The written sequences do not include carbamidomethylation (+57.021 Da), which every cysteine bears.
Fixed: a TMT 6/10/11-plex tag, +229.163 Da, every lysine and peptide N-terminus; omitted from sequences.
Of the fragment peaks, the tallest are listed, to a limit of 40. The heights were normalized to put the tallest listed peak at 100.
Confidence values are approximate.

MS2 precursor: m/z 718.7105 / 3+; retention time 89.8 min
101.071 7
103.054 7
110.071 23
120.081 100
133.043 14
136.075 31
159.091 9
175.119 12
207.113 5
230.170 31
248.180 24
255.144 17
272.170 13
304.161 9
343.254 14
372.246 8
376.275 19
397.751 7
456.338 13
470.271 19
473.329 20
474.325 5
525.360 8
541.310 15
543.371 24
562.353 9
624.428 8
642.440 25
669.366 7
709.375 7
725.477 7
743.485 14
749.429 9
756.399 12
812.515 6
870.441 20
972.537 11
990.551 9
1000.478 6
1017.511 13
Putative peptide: IISVTCSFFNSQAPTPR (almost certain)
Modifications: only the fixed ones
Elemental formula: C93[13C]4H153N24[15N]O28S
Mass error: -2.1 ppm
Bonds covered: 14 of 16
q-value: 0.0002
Source protein: Fetuin-B (FETUB, Q58D62)
Protein's organism: Bos taurus
Measured neutral mass: 2153.110 Da
Annotated peaks:
- 175.119: y1
- 272.170: y2
- 470.271: y4
- 541.310: y5
- 669.366: y6
- 756.399: y7
- 870.441: y8
- 1017.511: y9
- 343.254: b1
- 456.338: b2
- 543.371: b3
- 642.440: b4
- 743.485: b5
- 990.551: b7
- 255.144: y2-NH3
- 1000.478: y9-NH3
- 525.360: b3-H2O
- 624.428: b4-H2O
- 725.477: b5-H2O
- 972.537: b7-H2O
- 101.071: immonium Q
- 120.081: immonium F
- 133.043: immonium C(cam)
- 230.170: cleaved tag

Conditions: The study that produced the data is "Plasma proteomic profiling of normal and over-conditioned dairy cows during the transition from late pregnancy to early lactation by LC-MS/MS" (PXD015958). The sample was taken from Bos taurus. Recorded for this sample: strain: Holstein; material: blood plasma. Protein cleavage by trypsin. Spectra from Q Exactive Plus.